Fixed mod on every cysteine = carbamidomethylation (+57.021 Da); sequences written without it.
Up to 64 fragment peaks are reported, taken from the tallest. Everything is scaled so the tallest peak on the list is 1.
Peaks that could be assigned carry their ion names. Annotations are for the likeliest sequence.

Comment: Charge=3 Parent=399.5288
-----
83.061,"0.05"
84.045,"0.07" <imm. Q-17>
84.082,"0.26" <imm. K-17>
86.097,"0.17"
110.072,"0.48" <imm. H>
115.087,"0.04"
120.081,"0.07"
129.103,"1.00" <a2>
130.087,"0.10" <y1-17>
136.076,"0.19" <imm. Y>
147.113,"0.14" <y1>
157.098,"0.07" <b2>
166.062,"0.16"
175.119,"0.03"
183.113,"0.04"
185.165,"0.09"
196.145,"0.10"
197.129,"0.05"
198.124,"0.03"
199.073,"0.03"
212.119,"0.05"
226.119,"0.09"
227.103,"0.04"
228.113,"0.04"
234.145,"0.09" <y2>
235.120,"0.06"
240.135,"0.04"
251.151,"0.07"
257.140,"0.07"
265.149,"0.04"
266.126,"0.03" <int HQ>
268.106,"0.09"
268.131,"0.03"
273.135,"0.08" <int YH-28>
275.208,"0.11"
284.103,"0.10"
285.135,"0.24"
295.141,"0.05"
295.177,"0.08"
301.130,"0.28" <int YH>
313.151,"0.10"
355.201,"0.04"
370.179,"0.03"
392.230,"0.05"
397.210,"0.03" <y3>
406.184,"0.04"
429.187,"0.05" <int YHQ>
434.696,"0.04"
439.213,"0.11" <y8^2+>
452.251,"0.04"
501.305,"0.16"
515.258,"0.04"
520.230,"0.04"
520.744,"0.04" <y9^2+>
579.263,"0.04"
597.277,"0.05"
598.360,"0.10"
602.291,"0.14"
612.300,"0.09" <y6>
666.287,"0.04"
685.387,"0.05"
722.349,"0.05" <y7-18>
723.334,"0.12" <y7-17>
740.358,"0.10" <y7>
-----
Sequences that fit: {"GVYHQGGTYSK": "99%"}
PTMs: none
Molecular formula: C53H77N15O17
Calculated monoisotopic mass: 1195.5622 Da
Precursor error: +2.0 ppm
Intensity explained: 53%
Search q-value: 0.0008
Neutral mass: 1195.565 Da
Specificity: one end was not made by the enzyme
Order taken from the database: G1-V2, G6-T8

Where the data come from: The digest was prepared with trypsin. What were the spectra measured on? Q Exactive Plus.